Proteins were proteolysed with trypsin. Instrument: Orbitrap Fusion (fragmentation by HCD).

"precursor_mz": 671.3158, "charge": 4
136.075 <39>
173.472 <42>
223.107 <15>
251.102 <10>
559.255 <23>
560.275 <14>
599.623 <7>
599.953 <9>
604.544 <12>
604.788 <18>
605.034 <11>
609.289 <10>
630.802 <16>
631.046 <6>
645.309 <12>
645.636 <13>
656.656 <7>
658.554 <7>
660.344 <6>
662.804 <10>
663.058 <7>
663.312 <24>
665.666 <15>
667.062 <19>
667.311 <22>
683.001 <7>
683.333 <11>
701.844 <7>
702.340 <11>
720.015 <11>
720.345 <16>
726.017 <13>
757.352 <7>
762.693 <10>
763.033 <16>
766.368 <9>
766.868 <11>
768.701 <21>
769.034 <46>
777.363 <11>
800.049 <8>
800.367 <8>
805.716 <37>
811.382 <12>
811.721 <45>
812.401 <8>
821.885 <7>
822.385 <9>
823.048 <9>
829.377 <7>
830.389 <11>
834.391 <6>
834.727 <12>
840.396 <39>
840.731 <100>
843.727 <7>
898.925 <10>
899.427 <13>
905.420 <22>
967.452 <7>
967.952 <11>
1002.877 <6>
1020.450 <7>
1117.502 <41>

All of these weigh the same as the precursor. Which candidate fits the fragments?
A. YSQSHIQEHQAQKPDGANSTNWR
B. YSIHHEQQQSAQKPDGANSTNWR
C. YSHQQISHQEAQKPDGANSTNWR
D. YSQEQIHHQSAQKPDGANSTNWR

D, that is, YSQEQIHHQSAQKPDGANSTNWR. Matches (b and y ions) = 10 for A, 11 for B, 10 for C and 16 for D.

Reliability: 99%
Interpreted peaks: 777.363 y6, 905.420 y8, 1020.450 y9, 1117.502 y10, 559.255 y10++, 766.368 y14++, 830.389 y15++, 898.925 y16++, 599.623 y16+++, 967.452 y17++, 645.309 y17+++, 683.001 y18+++, 768.701 y20+++, 811.382 y21+++, 840.396 y22+++, 251.102 b2, 821.885 y15-NH3++, 223.107 a2, 667.062 precursor-NH3++++, 136.075 imm(Y), 599.953 y16+++ isotope, 667.311 precursor-NH3++++ isotope, 683.333 y18+++ isotope, 766.868 y14++ isotope, 769.034 y20+++ isotope, 822.385 y15-NH3++ isotope, 840.731 y22+++ isotope, 899.427 y16++ isotope, 967.952 y17++ isotope